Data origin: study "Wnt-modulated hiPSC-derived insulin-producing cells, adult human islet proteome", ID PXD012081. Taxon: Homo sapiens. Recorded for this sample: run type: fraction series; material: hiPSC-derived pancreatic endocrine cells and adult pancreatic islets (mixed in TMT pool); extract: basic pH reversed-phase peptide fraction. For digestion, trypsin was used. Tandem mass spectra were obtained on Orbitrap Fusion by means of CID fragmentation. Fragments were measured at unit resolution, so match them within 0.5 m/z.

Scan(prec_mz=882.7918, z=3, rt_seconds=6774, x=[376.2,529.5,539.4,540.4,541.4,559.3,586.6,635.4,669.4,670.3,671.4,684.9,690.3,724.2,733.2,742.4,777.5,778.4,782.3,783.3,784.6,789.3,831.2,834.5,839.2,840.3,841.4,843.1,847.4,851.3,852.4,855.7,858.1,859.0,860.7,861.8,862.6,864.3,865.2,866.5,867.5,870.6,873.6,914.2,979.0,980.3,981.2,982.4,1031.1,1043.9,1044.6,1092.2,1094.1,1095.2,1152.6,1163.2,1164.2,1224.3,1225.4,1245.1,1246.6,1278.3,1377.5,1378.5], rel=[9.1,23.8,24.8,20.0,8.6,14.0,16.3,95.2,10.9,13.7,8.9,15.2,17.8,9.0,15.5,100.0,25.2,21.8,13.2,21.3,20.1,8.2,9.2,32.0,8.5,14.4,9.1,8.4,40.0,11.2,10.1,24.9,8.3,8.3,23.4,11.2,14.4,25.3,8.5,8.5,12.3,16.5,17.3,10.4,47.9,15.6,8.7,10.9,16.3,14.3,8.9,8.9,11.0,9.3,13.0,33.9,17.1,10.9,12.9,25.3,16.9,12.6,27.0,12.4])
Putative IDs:
* (tmt)-LNEK(tmt)NPDVDAIC(cam)EMPSLSR: 0.99
Modified residues: a TMT 6/10/11-plex tag on the N-terminus, a TMT 6/10/11-plex tag on K4 and carbamidomethylation on C12; Calculated monoisotopic mass: 2645.3559 Da; Precursor error: -0.9 ppm; Bond coverage: 10 of 18; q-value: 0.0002; Order taken from the database: N2-E3, K4-N5, P6-D7, A10-I11, P15-R19
Explained peaks: 529.5 (b5^2) | 559.3 (y5) | 635.4 (b7^2) | 684.9 (b8^2) | 690.3 (y6) | 742.4 (b9^2) | 834.5 (b11^2) | 914.2 (b12^2) | 979.0 (b13^2) | 1031.1 (y16^2) | 1044.6 (b14^2) | 1152.6 (y18^2) | 1163.2 (y10) | 1164.2 (y10 iso1) | 1278.3 (y11) | 1377.5 (y12) | 1378.5 (y12 iso1)